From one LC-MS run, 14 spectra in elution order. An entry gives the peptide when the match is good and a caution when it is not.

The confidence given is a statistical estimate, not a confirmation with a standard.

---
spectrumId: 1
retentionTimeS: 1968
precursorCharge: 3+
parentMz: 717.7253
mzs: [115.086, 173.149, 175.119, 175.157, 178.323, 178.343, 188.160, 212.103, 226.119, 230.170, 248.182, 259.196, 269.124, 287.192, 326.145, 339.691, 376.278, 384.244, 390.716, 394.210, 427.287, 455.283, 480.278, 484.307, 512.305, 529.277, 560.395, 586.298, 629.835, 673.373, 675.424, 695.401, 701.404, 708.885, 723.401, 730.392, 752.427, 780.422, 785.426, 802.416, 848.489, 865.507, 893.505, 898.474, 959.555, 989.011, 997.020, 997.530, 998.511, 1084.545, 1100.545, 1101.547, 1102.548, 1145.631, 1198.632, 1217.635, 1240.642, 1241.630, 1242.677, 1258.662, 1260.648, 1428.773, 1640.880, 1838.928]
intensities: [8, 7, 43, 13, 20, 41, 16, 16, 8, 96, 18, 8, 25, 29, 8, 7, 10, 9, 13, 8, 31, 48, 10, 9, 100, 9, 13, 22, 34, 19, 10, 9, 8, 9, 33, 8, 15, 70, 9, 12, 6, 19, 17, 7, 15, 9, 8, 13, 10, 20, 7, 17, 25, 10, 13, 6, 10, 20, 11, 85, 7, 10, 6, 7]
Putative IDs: {"(+229.16)-GPAGPNGIP(+15.99)GEK(+229.16)GP(+15.99)AGER": "75%"}
Matched peaks: 175.119 is y1, 212.103 is internal PN, 226.119 is internal PAG, 230.170 is cleaved tag, 259.196 is a1, 269.124 is internal GPN, 287.192 is b1, 326.145 is internal GPNG, 384.244 is b2, 427.287 is a3, 455.283 is b3, 480.278 is y7^2, 484.307 is a4, 512.305 is b4, 629.835 is y10^2, 695.401 is a6, 723.401 is b6, 752.427 is a7, 780.422 is b7, 865.507 is a8, 893.505 is b8, 959.555 is y7, 1240.642 is y10-H2O, 1241.630 is y10-NH3, 1258.662 is y10, 1428.773 is y12

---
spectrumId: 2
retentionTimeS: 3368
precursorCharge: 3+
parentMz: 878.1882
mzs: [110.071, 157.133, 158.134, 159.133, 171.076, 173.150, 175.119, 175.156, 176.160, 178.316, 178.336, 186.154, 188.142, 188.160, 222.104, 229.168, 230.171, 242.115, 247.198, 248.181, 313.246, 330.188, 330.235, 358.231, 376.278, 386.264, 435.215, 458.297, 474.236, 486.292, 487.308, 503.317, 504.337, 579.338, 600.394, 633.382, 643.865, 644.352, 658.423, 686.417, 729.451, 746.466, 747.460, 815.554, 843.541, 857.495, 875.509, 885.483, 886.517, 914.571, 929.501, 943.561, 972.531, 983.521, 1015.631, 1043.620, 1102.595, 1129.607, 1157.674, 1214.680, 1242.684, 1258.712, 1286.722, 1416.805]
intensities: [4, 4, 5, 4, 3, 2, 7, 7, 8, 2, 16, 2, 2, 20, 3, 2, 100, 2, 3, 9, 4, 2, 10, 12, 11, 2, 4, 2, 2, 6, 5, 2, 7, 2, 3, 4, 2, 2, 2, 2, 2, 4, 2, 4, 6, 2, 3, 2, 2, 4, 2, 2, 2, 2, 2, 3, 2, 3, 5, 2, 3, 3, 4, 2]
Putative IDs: {"(+229.16)-QQK(+229.16)AENELK(+229.16)ELEQK(+229.16) as its M+1 isotope": "99%"}
Matched peaks: 230.171 is cleaved tag, 330.235 is a1, 358.231 is b1, 376.278 is y1, 458.297 is a2, 486.292 is b2, 487.308 is y2-NH3, 504.337 is y2, 579.338 is b6^2, 600.394 is internal ELK(+229.16), 633.382 is y3, 643.865 is b7^2, 729.451 is y4-NH3, 746.466 is y4, 815.554 is a3, 843.541 is b3, 857.495 is y5-H2O, 875.509 is y5, 886.517 is y11-NH3^2, 914.571 is b4, 943.561 is b10^2, 1015.631 is a5, 1043.620 is b5, 1157.674 is b6, 1286.722 is b7

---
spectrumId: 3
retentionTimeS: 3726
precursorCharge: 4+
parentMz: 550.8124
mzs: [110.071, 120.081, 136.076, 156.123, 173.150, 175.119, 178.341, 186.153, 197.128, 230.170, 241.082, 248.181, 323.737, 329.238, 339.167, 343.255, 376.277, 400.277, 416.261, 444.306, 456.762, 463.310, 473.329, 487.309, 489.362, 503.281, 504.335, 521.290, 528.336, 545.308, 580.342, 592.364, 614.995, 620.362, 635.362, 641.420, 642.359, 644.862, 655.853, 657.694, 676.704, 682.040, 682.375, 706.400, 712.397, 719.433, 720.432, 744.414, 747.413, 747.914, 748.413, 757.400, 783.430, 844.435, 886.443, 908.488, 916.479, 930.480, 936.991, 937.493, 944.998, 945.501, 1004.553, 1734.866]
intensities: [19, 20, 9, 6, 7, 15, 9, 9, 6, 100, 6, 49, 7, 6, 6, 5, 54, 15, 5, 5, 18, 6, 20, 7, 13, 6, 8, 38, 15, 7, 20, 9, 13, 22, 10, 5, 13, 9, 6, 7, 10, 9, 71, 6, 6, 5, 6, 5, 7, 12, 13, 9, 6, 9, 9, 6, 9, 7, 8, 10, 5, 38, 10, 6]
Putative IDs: {"(+229.16)-SK(+229.16)QLEDELAAMQK(+229.16) with a sodium ion in place of a proton (+21.982 Da); the site is not settled": "90%"}
Matched peaks: 230.170 is cleaved tag, 376.277 is y1, 487.309 is y2-NH3, 504.335 is y2, 521.290 is y7^2, 580.342 is b6^2, 655.853 is b7^2, 712.397 is b8^2, 747.914 is b9^2, 748.413 is b9^2 13C, 783.430 is b10^2

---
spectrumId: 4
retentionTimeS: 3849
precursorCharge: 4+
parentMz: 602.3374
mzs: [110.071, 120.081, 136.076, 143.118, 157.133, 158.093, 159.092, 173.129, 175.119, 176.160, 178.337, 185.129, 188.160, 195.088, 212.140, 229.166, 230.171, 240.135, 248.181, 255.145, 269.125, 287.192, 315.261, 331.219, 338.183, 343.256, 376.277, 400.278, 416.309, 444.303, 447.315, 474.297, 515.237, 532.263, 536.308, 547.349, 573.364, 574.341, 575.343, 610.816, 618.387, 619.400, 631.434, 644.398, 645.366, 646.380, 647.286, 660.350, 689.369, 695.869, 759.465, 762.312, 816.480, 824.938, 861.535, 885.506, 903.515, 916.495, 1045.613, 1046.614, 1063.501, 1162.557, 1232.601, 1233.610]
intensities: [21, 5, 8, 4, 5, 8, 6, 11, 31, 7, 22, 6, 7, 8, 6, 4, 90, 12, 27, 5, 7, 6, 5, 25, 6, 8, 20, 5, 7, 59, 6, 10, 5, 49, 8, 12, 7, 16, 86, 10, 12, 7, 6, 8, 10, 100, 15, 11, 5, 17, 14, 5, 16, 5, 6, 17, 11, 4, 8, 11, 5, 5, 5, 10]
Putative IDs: {"(+229.16)-TLMALGSLAVTK(+229.16)N(+0.98)DGHYR": "99%"}
Matched peaks: 110.071 is immonium H, 136.076 is immonium Y, 157.133 is internal AL-CO, 158.093 is y1-NH3, 175.119 is y1, 185.129 is internal AL, 195.088 is internal GH, 230.171 is cleaved tag, 331.219 is b1, 338.183 is y2, 416.309 is a2, 444.303 is b2, 515.237 is y4-NH3, 532.263 is y4, 547.349 is a3, 574.341 is internal TK(+229.16)N(+0.98), 575.343 is b3, 610.816 is y8^2, 618.387 is a4, 646.380 is b4, 647.286 is y5, 660.350 is y9^2, 689.369 is internal TK(+229.16)N(+0.98)D, 695.869 is y10^2, 759.465 is b5, 762.312 is y6, 816.480 is b6, 885.506 is b7-H2O, 903.515 is b7, 916.495 is y15^2

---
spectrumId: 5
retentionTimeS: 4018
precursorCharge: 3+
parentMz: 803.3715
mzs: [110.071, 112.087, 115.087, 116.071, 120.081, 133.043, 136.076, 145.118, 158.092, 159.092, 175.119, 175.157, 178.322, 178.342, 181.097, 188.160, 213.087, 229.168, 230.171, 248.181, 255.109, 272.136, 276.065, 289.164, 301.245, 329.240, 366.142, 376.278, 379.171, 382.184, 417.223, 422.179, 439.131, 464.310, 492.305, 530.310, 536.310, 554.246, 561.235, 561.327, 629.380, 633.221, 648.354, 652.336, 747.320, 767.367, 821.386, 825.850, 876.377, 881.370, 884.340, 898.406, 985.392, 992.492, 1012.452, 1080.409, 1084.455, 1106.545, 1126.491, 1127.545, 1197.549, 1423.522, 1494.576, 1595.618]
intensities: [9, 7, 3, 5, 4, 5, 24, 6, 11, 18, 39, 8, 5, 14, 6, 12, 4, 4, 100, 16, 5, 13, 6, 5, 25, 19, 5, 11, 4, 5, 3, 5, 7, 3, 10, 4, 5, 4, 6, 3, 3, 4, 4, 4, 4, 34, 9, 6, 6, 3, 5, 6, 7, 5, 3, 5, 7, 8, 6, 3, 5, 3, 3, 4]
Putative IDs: {"(+229.16)-VYC(+57.02)DMNTENGGWTVIQNR with a sodium ion in place of a proton (+21.982 Da) (unlocalised)": "90%"}
Matched peaks: 112.087 is immonium R-NH3, 133.043 is immonium C(cam), 136.076 is immonium Y, 158.092 is y1-NH3, 159.092 is immonium W, 175.119 is y1, 230.171 is cleaved tag, 272.136 is y2-NH3, 289.164 is y2, 301.245 is a1, 329.240 is b1, 417.223 is y3, 439.131 is internal YC(+57.02)D, 464.310 is a2, 492.305 is b2, 530.310 is y4, 629.380 is y5, 652.336 is b3, 767.367 is b4, 821.386 is y14^2, 898.406 is b5, 1012.452 is b6

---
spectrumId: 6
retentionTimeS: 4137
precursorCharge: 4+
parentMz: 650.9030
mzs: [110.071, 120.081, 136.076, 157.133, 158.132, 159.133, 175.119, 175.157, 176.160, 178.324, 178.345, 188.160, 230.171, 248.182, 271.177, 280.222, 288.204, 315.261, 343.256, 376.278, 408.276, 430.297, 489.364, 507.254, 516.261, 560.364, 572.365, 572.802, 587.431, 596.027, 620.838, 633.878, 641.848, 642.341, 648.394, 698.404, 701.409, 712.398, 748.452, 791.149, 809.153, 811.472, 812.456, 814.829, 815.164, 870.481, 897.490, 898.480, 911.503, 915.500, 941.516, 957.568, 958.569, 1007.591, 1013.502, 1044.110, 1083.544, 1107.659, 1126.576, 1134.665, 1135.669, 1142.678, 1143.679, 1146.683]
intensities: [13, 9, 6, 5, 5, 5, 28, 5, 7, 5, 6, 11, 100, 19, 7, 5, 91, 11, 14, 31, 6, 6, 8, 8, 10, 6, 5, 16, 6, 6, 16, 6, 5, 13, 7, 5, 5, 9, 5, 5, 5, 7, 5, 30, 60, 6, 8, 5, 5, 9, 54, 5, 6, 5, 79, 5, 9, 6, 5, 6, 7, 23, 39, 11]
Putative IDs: none found

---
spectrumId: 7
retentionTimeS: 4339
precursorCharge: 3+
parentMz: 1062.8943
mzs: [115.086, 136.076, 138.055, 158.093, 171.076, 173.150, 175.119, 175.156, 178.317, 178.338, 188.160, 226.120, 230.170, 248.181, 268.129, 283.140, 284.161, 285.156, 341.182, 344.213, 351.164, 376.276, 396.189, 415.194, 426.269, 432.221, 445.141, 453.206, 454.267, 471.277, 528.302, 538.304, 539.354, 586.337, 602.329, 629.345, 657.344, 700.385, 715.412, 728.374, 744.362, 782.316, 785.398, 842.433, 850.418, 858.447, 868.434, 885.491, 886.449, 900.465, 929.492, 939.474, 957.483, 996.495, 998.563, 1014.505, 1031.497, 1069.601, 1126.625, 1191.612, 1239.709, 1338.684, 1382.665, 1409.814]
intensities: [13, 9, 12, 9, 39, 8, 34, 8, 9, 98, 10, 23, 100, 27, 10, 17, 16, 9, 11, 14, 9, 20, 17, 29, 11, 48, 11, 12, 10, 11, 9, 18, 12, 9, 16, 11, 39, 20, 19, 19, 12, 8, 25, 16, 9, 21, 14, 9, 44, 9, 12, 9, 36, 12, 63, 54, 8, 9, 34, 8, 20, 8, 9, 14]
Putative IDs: {"(+229.16)-GPSGEAGTAGPP(+15.99)GTP(+15.99)GPQGLLGAP(+15.99)GILGLP(+15.99)GSR": "65%"}
Matched peaks: 158.093 is y1-NH3, 171.076 is internal P(+15.99)G, 175.119 is y1, 226.120 is internal PQ, 230.170 is cleaved tag, 268.129 is internal GPP(+15.99), 283.140 is internal GPQ, 284.161 is internal P(+15.99)GI, 341.182 is internal GLP(+15.99)G, 396.189 is internal P(+15.99)GPQ, 415.194 is y4-NH3, 432.221 is y4, 454.267 is internal P(+15.99)GILG, 471.277 is b3, 528.302 is b4, 602.329 is y6, 629.345 is a5, 657.344 is b5, 700.385 is a6, 715.412 is y7, 728.374 is b6, 785.398 is b7, 868.434 is b8-H2O, 886.449 is b8, 929.492 is a9, 939.474 is b9-H2O, 957.483 is b9, 996.495 is b10-H2O, 998.563 is y10, 1014.505 is b10, 1069.601 is y11, 1126.625 is y12, 1239.709 is y13, 1382.665 is b14, 1409.814 is y15

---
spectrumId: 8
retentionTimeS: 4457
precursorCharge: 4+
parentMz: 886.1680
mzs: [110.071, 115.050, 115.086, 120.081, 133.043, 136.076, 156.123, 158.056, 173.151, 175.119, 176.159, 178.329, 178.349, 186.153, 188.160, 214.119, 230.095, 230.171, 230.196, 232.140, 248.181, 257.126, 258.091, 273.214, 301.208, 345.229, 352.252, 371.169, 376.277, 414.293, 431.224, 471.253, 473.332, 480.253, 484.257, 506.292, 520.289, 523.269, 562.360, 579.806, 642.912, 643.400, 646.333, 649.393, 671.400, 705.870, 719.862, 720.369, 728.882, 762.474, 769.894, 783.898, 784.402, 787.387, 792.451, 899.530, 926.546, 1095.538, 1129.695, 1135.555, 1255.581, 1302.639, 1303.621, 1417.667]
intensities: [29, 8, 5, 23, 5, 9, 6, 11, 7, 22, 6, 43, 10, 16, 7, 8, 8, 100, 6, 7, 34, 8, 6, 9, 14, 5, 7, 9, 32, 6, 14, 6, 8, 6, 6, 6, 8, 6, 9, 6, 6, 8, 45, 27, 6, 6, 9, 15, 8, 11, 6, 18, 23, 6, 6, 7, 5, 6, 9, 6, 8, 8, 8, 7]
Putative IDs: {"(+229.16)-K(+229.16)YC(+57.02)EHDFQMLFAPC(+57.02)C(+57.02)GSC(+57.02)GEFIIGR as its M+1 isotope": "90%"}
Matched peaks: 110.071 is immonium H, 120.081 is immonium F, 133.043 is immonium C(cam), 136.076 is immonium Y, 175.119 is y1, 230.171 is cleaved tag, 232.140 is y2, 345.229 is y3, 431.224 is b6^3, 480.253 is b7^3, 520.289 is b4^2, 579.806 is b5-H2O^2, 646.333 is b6^2, 719.862 is b7^2, 720.369 is b7^2 13C, 783.898 is b8^2, 784.402 is b8^2 13C, 1095.538 is y10, 1255.581 is y11

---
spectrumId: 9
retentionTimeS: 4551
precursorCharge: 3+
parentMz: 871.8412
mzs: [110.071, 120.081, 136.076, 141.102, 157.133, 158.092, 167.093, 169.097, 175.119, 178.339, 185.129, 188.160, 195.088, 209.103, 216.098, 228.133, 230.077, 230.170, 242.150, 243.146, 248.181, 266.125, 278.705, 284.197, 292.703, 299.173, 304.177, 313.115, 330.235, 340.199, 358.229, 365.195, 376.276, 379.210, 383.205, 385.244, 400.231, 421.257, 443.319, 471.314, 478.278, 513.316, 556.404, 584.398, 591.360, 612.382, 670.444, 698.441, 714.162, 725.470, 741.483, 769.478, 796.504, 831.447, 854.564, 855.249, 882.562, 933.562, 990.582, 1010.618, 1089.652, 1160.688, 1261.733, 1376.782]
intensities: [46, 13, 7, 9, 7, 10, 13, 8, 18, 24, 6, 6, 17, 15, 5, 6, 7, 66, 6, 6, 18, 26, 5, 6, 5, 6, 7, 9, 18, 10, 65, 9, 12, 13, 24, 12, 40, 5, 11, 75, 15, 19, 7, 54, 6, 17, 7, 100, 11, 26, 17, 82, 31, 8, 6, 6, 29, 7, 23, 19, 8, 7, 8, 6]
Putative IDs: {"(+229.16)-QLINALQINN(+0.98)TAVGHALVLPAGR": "65%", "(+229.16)-QLINALQIN(+0.98)NTAVGHALVLPAGR": "20%"}
Matched peaks under the best match: 110.071 is immonium H, 141.102 is internal PA-CO, 157.133 is internal AL-CO, 158.092 is y1-NH3, 167.093 is internal GH-CO, 169.097 is internal PA, 175.119 is y1, 185.129 is internal AL, 195.088 is internal GH, 209.103 is internal HA, 228.133 is internal IN, 230.077 is internal NN(+0.98), 230.170 is cleaved tag, 242.150 is internal LQ, 266.125 is internal GHA, 284.197 is internal ALV, 299.173 is internal INA, 330.235 is a1, 358.229 is b1, 365.195 is internal AVGH, 379.210 is internal GHAL, 383.205 is y4-NH3, 400.231 is y4, 421.257 is internal HALV, 443.319 is a2, 471.314 is b2, 513.316 is y5, 556.404 is a3, 584.398 is b3, 612.382 is y6, 670.444 is a4, 698.441 is b4, 725.470 is y7, 741.483 is a5, 769.478 is b5, 796.504 is y8, 854.564 is a6, 882.562 is b6, 933.562 is y9, 990.582 is y10, 1010.618 is b7, 1089.652 is y11, 1160.688 is y12, 1261.733 is y13

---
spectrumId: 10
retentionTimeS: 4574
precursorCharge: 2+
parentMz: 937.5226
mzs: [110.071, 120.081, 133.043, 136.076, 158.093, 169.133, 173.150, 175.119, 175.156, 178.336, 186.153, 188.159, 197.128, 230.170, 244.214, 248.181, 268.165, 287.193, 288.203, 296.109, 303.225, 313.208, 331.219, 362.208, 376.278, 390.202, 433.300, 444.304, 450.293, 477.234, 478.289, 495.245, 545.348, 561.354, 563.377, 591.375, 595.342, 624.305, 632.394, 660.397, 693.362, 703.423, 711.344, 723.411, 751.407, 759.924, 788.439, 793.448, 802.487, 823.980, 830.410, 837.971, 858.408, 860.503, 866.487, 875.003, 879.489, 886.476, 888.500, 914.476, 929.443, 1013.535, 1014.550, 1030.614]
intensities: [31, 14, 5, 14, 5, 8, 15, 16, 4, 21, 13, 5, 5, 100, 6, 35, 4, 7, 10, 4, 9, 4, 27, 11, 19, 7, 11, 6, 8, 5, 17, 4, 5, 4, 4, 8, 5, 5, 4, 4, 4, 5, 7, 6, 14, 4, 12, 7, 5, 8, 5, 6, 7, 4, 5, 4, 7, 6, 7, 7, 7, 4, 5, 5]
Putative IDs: {"(+229.16)-TFLC(+57.02)YVVEAQGK(+229.16) as its M+1 isotope": "99%"}
Matched peaks: 120.081 is immonium F, 133.043 is immonium C(cam), 136.076 is immonium Y, 230.170 is cleaved tag, 303.225 is a1, 331.219 is b1, 362.208 is internal YVV, 376.278 is y1, 433.300 is y2, 450.293 is a2, 478.289 is b2, 561.354 is y3, 563.377 is a3, 591.375 is b3, 632.394 is y4, 723.411 is a4, 751.407 is b4, 860.503 is y6, 886.476 is a5, 914.476 is b5, 1013.535 is b6

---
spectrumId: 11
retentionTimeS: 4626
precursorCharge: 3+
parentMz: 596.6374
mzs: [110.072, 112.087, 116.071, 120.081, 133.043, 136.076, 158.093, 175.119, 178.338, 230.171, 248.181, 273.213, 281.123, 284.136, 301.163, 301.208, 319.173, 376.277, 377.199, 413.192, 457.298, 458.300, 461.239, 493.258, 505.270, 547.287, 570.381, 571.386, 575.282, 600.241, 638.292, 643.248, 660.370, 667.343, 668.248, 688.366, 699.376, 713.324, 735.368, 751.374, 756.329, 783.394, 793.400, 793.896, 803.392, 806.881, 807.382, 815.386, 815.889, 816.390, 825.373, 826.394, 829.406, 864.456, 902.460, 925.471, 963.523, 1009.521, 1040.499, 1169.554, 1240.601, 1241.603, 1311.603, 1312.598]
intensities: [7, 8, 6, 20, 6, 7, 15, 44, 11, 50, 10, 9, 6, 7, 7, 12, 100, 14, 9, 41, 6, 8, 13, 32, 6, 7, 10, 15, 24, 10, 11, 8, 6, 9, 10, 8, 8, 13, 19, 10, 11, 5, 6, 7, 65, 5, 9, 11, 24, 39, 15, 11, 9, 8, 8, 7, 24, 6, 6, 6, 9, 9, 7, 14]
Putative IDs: {"(+229.16)-AC(+57.02)NLDVILGFDGSR, carrying a sodium ion in place of a proton (+21.982 Da) at an undetermined site": "90%"}
Matched peaks: 112.087 is immonium R-NH3, 120.081 is immonium F, 133.043 is immonium C(cam), 158.093 is y1-NH3, 175.119 is y1, 230.171 is cleaved tag, 273.213 is a1, 301.163 is y3-H2O, 301.208 is b1, 319.173 is y3, 461.239 is b2, 547.287 is a3, 575.282 is b3, 638.292 is y6, 660.370 is a4, 688.366 is b4, 751.374 is y7, 825.373 is b5, 864.456 is y8, 963.523 is y9

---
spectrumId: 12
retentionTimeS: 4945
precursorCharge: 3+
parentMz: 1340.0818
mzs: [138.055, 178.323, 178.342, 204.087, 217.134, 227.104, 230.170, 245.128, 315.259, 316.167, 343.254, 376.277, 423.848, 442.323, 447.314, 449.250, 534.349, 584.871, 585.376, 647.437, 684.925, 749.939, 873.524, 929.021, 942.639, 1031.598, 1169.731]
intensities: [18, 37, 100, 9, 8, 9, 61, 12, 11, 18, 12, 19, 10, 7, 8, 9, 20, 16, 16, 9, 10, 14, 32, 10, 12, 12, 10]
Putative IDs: {"(+229.16)-IIEK(+229.16)PEPMTVTTGNPFALEC(+57.02)VVTGTPELSAK(+229.16) as its M+1 isotope": "85%"}
Matched peaks: 230.170 is cleaved tag, 315.259 is a1, 316.167 is internal PFA, 343.254 is b1, 376.277 is y1, 447.314 is y2, 534.349 is y3, 584.871 is b6^2, 585.376 is b3, 647.437 is y4, 873.524 is y6, 942.639 is b4, 1031.598 is y8

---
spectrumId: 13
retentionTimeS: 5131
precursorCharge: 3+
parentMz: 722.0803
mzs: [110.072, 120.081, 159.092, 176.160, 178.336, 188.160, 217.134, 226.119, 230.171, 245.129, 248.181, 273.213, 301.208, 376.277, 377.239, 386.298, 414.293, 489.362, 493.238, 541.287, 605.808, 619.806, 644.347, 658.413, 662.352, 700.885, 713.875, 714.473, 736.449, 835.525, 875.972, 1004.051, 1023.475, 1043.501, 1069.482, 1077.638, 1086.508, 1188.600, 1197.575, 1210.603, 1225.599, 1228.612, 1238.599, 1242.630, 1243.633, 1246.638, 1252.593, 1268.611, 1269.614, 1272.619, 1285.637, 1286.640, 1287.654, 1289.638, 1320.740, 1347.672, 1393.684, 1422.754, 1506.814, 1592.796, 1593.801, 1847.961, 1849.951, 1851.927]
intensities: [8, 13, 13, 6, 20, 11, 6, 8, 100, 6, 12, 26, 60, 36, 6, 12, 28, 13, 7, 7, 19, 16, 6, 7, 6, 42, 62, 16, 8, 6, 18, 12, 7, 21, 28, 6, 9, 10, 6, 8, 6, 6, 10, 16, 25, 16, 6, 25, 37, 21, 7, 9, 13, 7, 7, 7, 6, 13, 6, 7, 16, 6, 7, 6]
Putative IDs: {"(+229.16)-ALPFWNEEIVPQIK(+229.16) + a sodium ion in place of a proton (+21.982 Da) (site open)": "90%"}
Matched peaks: 120.081 is immonium F, 159.092 is immonium W, 230.171 is cleaved tag, 273.213 is a1, 301.208 is b1, 376.277 is y1, 386.298 is a2, 414.293 is b2, 489.362 is y2, 658.413 is b4, 714.473 is y4, 875.972 is y12^2, 1077.638 is y7, 1210.603 is a8, 1238.599 is b8, 1320.740 is y9, 1506.814 is y10

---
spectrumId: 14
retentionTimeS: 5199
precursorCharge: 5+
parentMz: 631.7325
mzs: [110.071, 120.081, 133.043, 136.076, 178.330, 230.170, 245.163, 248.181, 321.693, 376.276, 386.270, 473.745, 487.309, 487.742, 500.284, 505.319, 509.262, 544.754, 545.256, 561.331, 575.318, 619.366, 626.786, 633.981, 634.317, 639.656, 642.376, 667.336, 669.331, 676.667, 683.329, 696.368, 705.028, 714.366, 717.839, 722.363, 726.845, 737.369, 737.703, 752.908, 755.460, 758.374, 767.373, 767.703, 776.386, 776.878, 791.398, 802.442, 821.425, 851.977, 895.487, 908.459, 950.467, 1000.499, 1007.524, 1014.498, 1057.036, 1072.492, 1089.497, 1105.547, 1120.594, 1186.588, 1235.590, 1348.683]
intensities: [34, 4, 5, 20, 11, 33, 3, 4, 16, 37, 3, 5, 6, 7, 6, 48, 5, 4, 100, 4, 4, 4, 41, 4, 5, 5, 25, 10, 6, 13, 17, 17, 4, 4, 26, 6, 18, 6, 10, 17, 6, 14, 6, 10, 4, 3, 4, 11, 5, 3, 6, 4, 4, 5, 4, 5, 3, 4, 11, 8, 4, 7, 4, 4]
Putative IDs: no confident match

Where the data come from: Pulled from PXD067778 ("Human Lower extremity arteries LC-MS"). Derived from Homo sapiens. Recorded for this sample: material: lower extremity artery. Peptides were produced with trypsin as the protease. Instrument and fragmentation method: TripleTOF 5600, HCD.